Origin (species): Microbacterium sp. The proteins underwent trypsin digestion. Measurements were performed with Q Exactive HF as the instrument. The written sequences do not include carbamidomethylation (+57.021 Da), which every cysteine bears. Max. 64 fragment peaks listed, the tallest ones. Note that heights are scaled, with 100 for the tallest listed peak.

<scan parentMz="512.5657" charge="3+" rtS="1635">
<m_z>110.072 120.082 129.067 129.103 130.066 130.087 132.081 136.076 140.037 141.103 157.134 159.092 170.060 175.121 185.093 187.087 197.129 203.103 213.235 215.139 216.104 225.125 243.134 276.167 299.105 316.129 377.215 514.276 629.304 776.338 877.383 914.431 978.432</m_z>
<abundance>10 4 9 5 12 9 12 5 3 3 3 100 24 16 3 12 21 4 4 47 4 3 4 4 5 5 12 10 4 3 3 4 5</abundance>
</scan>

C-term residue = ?
Arginine [R].

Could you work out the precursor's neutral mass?
The value is 1534.675 Da, the product of (m/z − 1.00728) and 3.

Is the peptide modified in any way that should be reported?
The answer is yes: oxidation on M7.

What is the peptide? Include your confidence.
ELWETTM(+15.99)DHTTR (confidence 99%)

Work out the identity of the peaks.
110.072 imm H; 159.092 imm W; 175.121 y1; 185.093 int(TT-H2O); 203.103 int(TT); 215.139 a2; 225.125 b2-H2O; 243.134 b2; 276.167 y2; 316.129 int(WE); 377.215 y3; 514.276 y4; 629.304 y5; 776.338 y6; 877.383 y7; 914.431 y8-CH4SO; 978.432 y8

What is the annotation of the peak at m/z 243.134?
Assignment for m/z 243.134: b2, i.e. the first 2 residues (EL), charge 1+.